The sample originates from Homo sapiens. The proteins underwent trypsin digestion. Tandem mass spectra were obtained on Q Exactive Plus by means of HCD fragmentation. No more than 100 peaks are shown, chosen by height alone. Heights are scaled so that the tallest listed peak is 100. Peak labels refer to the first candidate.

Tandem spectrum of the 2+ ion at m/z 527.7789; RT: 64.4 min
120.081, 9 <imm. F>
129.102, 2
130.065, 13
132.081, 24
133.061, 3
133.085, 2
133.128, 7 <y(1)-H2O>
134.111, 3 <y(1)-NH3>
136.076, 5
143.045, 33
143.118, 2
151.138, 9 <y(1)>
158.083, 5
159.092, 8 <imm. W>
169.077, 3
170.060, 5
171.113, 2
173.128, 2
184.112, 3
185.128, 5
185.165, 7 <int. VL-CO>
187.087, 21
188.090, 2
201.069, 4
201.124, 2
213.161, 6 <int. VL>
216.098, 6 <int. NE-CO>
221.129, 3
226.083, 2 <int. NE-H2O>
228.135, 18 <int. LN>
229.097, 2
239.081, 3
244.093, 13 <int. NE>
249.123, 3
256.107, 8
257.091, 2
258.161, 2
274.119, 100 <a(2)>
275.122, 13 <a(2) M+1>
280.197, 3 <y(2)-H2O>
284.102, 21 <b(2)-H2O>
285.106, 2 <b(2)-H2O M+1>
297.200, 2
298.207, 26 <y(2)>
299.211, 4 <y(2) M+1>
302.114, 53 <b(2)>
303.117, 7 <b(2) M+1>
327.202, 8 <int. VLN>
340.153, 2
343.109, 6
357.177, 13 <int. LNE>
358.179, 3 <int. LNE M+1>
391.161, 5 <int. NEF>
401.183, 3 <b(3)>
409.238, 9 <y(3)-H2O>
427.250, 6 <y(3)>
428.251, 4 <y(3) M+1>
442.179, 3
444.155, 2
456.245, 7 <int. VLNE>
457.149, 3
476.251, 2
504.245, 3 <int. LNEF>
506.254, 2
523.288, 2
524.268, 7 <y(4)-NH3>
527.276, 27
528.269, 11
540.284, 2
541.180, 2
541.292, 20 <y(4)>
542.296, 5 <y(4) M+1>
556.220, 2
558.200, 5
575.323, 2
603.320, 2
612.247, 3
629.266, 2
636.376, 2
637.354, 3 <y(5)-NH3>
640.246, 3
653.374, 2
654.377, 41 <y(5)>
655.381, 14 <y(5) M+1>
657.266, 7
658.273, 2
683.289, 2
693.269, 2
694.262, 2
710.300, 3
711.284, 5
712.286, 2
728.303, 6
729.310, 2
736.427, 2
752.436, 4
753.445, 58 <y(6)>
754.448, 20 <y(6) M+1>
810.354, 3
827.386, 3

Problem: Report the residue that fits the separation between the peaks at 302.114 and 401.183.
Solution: The gap comes to 99.069. The residue that fits is valine (V), residue mass 99.068.

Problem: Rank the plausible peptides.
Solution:
* DWVLNEFK(+4) (99%)

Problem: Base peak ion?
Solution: m/z 274.119 represents a(2), namely the first 2 residues (DW), charge 1+, minus CO.

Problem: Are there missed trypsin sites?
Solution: None.

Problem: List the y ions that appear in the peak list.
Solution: y1, y2, y3, y4, y5 and y6.